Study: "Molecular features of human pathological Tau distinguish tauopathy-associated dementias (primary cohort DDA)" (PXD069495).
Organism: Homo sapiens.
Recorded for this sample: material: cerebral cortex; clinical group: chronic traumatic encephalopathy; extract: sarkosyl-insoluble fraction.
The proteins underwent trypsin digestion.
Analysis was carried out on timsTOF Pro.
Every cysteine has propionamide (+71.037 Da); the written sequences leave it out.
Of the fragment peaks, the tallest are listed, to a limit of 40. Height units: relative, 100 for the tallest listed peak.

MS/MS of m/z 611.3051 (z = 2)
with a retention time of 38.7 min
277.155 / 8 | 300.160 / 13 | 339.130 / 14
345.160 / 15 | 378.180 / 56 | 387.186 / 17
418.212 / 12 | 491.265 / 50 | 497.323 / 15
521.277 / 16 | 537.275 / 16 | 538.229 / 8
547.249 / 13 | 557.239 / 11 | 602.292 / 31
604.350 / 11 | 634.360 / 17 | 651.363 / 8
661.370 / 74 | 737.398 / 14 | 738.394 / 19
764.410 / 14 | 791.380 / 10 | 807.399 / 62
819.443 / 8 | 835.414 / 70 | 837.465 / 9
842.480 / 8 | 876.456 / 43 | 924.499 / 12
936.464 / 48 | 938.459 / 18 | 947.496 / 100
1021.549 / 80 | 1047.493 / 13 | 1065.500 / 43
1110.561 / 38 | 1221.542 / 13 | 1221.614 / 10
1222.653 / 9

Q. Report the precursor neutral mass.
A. Multiplying (m/z − 1.00728) by 2 gives a neutral mass of 1220.596 Da.

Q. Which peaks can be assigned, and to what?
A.
ion	m/z
y3 +CGK	378.180
y4 +L	491.265
y5 +I	604.350
y6 +G	661.370
y7 +C	835.414
y7++	418.212
y8 +T	936.464
y9 +E	1065.500
b4	387.186
y9-H2O	1047.493
parent-H2O++	602.292
internal-CGI	345.160

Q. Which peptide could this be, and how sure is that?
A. GVETCGILCGK
Assignment confidence: confident

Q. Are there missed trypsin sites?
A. No missed cleavages.

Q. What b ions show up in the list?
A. b4.